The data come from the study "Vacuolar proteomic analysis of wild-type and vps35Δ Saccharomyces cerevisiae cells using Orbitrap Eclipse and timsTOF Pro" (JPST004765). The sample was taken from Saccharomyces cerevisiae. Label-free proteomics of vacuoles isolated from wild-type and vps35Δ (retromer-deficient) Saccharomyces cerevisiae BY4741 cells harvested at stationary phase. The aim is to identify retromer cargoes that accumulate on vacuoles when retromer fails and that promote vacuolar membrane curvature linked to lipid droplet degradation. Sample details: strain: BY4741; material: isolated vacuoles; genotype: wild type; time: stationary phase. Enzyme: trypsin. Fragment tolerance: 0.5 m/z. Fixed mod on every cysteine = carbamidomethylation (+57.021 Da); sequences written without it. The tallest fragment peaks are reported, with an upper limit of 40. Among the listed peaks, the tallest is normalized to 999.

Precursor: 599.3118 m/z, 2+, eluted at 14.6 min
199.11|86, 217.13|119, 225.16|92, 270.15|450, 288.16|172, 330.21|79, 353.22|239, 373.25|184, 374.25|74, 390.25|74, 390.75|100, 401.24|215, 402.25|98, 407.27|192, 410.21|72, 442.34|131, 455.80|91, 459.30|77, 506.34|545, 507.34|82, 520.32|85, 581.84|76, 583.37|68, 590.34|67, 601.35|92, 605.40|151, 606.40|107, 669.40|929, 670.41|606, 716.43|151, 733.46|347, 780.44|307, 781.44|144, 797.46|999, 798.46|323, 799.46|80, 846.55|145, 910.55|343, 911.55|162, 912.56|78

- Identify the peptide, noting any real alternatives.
  ASEIQYVM(+15.99)LK (99%)

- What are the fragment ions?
  b3-H2O: 270.15
b3: 288.16
a4: 373.25
y3-NH3: 390.25
b4: 401.24
y3: 407.27
y7²⁺: 455.80
y4: 506.34
y4 isotope: 507.34
y8²⁺: 520.32
parent-H2O²⁺: 590.34
y5: 669.40
y6-NH3: 780.44
y6-NH3 isotope: 781.44
y6: 797.46
y6 isotope: 798.46
y7: 910.55
y7 isotope: 911.55

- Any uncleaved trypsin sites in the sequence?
  No missed sites.